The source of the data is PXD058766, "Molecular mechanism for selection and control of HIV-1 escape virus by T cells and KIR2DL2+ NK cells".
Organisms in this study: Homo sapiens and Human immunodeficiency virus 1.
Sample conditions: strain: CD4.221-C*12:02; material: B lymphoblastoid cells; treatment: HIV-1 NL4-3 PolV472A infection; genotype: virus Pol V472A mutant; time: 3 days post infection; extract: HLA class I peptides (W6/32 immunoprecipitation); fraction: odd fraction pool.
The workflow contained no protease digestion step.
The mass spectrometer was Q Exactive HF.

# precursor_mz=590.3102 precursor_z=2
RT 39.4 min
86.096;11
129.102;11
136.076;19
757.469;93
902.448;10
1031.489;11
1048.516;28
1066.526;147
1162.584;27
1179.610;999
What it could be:
  YGSDRRLAEL, uncertain, 60%
Peak annotations: 1179.61 -> prec | 757.47 -> y6 | 1048.52 -> b9 | 136.08 -> Imm-Y | 1031.49 -> b9-NH3 | 86.10 -> Imm-L/I | 902.45 -> b8-NH3